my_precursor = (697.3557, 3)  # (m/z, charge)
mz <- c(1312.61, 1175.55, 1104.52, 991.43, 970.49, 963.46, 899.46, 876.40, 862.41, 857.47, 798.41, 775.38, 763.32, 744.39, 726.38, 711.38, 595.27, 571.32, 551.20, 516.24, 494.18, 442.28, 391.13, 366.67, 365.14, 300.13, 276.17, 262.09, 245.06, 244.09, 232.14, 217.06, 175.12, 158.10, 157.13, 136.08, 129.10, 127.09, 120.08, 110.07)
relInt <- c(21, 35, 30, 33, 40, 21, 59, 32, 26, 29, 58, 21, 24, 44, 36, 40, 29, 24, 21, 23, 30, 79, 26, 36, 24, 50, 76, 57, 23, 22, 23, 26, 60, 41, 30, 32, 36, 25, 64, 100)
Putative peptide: KNALDTTLAQATSGM(+15.99)EPIGR
Posterior probability: 0.90
Modified residues: oxidation on M15
Formula: C86H148N26O32S
Theoretical neutral mass: 2089.0474 Da
Precursor error: -1.0 ppm
Matched intensity: 37%
Cleavages seen: 9 of 19
Precursor neutral mass: 2089.045 Da
Order not fixed by the main ion series: K1-T7, A9-A11, G14-M15, P17-I18
Labelled peaks: y4 442.28 | y1 175.12 | y9-CH4SO 899.46 | y8-CH4SO 798.41 | b7 744.39 | y10-CH4SO 970.49 | y7-CH4SO 711.38 | b7-H2O 726.38 | b8 857.47 | y8 862.41 | y5 571.32 | y2 232.14 | y7 775.38 | y9 963.46

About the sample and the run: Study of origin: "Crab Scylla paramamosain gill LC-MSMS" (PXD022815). The sample under study is from Scylla paramamosain. Proteins were proteolysed with trypsin. Recorded with HCD fragmentation (instrument: Orbitrap Fusion Lumos).